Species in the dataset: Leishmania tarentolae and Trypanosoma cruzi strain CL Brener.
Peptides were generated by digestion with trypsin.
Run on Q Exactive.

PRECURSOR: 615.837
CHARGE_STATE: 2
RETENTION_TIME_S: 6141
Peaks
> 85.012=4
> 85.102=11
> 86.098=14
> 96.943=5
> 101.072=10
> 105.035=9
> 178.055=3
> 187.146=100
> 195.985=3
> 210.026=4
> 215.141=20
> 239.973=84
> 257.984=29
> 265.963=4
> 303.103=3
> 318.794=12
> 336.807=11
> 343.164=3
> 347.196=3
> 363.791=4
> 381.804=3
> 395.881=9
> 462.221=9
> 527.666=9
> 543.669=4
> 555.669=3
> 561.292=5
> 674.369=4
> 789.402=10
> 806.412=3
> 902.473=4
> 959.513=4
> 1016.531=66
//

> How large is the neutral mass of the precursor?
1229.659 Da, obtained as 2 × (m/z − 1.00728).

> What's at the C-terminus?
K (lysine).

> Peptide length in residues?
It contains 12 residues.

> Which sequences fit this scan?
{"TLGGLDLVDAEK": 0.90}

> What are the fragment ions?
y(3) 347.20, y(4) 462.22, y(5) 561.29, y(6) 674.37, y(7) 789.40, y(8) 902.47, y(9) 959.51, y(10) 1016.53, b(2) 215.14, a(2) 187.15, int GGLD 343.16, imm L/I 86.10

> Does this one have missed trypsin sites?
None were missed.

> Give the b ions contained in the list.
b2.